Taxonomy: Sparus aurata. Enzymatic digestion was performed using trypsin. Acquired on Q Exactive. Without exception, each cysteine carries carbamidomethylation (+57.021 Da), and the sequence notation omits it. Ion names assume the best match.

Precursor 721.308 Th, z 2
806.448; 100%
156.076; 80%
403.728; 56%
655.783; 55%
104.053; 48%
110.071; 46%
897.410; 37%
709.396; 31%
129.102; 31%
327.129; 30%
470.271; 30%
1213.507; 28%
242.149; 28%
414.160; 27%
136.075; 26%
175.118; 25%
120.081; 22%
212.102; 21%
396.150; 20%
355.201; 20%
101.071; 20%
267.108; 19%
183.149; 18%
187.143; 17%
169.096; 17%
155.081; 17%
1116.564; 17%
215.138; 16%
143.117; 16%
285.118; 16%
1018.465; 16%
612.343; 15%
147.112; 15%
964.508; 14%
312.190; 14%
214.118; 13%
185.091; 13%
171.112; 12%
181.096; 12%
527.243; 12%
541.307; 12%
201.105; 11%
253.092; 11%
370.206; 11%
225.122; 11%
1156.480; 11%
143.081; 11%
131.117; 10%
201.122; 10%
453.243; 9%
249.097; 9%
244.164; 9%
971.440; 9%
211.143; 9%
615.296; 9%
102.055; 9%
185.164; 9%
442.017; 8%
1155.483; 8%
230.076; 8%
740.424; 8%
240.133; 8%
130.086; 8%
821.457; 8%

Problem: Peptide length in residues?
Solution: It contains 13 residues.

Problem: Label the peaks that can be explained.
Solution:
immonium E: 102.055
immonium M: 104.053
immonium H: 110.071
y1: 156.076
a2: 201.105
int(PGG): 212.102
int(GGD): 230.076
y2-H2O: 267.108
y2: 285.118
int(PGGD): 327.129
y3-H2O: 396.150
y3: 414.160
y4: 527.243
y12++: 655.783
y7: 897.410
y10: 1156.480
y11: 1213.507

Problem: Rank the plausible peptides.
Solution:
- MPGGDSPSWLEEH, probability 99%